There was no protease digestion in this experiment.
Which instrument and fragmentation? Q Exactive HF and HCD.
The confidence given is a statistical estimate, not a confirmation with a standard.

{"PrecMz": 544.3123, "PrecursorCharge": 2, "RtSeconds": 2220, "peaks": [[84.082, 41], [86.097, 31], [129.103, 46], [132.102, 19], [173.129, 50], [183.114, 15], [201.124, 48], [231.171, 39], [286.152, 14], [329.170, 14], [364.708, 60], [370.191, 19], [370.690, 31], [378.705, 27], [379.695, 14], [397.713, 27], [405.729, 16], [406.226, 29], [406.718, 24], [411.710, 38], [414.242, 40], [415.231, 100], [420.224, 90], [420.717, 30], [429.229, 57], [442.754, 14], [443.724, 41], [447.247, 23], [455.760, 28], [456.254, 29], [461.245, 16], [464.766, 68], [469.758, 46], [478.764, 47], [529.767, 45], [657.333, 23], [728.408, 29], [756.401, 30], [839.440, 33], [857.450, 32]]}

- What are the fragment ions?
  132.102 = y1, 231.171 = y2, 286.152 = b2, 657.333 = b5, 329.170 = b5²⁺, 756.401 = b6, 378.705 = b6²⁺, 857.450 = b7, 429.229 = b7²⁺, 478.764 = b8²⁺, 370.191 = b6-NH3²⁺, 839.440 = b7-H2O, 420.224 = b7-H2O²⁺, 420.717 = b7-NH3²⁺, 469.758 = b8-H2O²⁺, 728.408 = a6, 173.129 = internal VT-CO, 183.114 = internal VT-H2O, 201.124 = internal VT, 84.082 = immonium K-NH3, 86.097 = immonium L/I

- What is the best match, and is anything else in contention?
  1. REKENVTVL, high, 99%

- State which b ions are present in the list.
  b2, b5, b6, b7 and b8.